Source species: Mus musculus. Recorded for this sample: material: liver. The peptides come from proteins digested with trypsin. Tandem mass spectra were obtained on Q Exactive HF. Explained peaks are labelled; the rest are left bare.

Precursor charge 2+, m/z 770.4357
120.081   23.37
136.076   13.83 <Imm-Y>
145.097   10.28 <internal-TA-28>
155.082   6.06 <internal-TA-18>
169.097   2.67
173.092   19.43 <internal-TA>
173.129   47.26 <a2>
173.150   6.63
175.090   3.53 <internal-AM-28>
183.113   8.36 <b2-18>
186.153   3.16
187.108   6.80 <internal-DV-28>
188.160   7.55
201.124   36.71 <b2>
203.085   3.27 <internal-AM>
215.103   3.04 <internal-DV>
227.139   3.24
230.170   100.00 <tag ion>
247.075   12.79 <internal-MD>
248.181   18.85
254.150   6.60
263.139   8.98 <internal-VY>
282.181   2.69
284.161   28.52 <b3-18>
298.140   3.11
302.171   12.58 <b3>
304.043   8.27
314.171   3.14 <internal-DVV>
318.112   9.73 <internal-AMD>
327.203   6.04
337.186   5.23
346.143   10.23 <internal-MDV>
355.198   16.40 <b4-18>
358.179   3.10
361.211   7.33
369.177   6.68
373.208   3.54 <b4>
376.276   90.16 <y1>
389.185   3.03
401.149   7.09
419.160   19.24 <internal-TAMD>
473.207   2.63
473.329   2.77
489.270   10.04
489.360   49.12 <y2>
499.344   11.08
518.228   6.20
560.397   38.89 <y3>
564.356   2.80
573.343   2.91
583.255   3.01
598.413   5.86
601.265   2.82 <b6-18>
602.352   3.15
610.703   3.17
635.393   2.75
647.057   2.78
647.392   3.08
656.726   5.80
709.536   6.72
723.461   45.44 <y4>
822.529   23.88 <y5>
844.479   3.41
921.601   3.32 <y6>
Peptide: TVTAMDVVYALK[TMT6plex]
Estimated probability: 99%
Calculated monoisotopic mass: 1538.8581 Da
Explained intensity: 76%
Cleavages seen: 9 of 11
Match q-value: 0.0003
Observed mass: 1538.857 Da